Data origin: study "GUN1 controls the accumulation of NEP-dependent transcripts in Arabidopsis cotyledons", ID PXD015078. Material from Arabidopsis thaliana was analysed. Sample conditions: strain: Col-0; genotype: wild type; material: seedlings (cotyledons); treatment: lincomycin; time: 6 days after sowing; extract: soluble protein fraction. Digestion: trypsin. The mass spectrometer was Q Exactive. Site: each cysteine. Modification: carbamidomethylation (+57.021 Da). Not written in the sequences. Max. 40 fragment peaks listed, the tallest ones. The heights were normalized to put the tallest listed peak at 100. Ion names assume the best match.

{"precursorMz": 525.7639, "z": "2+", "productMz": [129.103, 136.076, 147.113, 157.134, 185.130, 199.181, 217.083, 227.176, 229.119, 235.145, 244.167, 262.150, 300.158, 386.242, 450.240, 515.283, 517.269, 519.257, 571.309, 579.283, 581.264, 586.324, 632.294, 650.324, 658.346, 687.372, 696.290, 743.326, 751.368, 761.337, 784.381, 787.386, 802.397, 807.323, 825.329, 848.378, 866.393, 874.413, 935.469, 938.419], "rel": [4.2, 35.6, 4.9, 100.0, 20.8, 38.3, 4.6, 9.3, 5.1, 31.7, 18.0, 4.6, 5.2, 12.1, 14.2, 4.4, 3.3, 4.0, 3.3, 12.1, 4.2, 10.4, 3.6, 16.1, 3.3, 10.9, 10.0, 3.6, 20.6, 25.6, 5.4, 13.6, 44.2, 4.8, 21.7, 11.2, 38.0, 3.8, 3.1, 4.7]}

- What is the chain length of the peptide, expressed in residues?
  10 amino acid residues.

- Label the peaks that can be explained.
  147.113: y1 +K, 450.240: y4 +GM(+15.99)V, 579.283: y5 +E, 650.324: y6 +A, 751.368: y7 +T, 866.393: y8 +D, 185.130: b2 +AI, 300.158: b3 +D, 129.103: y1-H2O, 386.242: y4-CH4SO, 515.283: y5-CH4SO, 586.324: y6-CH4SO, 687.372: y7-CH4SO, 802.397: y8-CH4SO, 848.378: y8-H2O, 157.134: a2, 217.083: int DT, 229.119: int ID

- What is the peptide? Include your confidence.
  {"AIDTAEGM(+15.99)VK": "confident"}

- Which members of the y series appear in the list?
  y1, y4, y5, y6, y7 and y8.